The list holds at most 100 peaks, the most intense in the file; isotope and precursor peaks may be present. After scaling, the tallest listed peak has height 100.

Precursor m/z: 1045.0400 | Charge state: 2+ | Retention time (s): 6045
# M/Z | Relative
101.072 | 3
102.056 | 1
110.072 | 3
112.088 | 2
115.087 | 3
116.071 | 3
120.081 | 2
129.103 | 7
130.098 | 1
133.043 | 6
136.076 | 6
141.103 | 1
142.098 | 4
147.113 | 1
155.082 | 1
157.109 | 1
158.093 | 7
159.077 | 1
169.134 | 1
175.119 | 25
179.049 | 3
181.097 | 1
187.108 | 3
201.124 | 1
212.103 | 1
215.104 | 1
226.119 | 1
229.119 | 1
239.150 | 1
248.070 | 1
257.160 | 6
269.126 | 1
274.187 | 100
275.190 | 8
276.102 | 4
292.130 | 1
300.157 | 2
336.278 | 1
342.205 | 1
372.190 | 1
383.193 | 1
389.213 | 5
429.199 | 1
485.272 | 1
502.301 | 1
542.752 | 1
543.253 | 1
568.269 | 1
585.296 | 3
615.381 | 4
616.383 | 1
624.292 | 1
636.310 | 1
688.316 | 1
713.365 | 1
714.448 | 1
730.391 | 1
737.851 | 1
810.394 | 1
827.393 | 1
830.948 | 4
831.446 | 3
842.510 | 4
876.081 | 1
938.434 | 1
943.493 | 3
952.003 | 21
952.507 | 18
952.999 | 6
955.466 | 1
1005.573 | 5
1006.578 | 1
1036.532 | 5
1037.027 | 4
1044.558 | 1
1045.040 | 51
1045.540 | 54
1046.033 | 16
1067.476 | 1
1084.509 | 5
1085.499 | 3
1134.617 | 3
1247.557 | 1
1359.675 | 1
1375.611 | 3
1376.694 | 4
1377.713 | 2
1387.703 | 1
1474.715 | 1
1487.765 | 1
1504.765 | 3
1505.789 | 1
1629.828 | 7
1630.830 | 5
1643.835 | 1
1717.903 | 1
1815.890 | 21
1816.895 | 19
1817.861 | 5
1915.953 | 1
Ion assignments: [(175.119, "y1"), (274.187, "y2"), (389.213, "y3"), (502.301, "y4"), (615.381, "y5"), (714.448, "y6"), (842.510, "y7"), (1005.573, "y8"), (1134.617, "y9"), (1376.694, "y11"), (1504.765, "y12"), (830.948, "y13^2"), (952.003, "y15^2"), (300.157, "b3"), (429.199, "b4"), (585.296, "b5"), (713.365, "b6"), (827.393, "b7"), (955.466, "b8"), (1084.509, "b9"), (542.752, "b9^2"), (1247.557, "b10"), (624.292, "b10^2"), (1375.611, "b11"), (688.316, "b11^2"), (1474.715, "b12"), (737.851, "b12^2"), (1815.890, "b15"), (157.109, "y1-H2O"), (158.093, "y1-NH3"), (257.160, "y2-NH3"), (372.190, "y3-NH3"), (485.272, "y4-NH3"), (1359.675, "y11-NH3"), (1487.765, "y12-NH3"), (1643.835, "y13-NH3"), (943.493, "y15-NH3^2"), (568.269, "b5-NH3"), (938.434, "b8-NH3"), (1067.476, "b9-NH3"), (159.077, "a2"), (1036.532, "precursor-NH3^2"), (1045.040, "precursor^2"), (187.108, "DV-CO internal"), (201.124, "DL-CO internal"), (215.104, "DV internal"), (229.119, "DL internal"), (292.130, "YQ internal"), (342.205, "LLD internal"), (101.072, "immonium Q"), (102.056, "immonium E"), (112.088, "immonium R-NH3"), (136.076, "immonium Y"), (275.190, "y2+i"), (543.253, "b9^2+i"), (616.383, "y5+i"), (831.446, "y13^2+i"), (952.507, "y15^2+i"), (1006.578, "y8+i"), (1037.027, "precursor-NH3^2+i"), (1045.540, "precursor^2+i"), (1046.033, "precursor^2+2i"), (1816.895, "b15+i")]
Best hit: ADLERQNQEYQVLLDVR, probability 99%
PTMs: none
Calculated monoisotopic mass: 2088.0600 Da
Backbone bonds with an ion: 15 of 16
Residues the ladder does not order: A1-D2

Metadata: Sample source (organism): Homo sapiens. The peptides result from digestion with trypsin. Method used for fragmentation: HCD.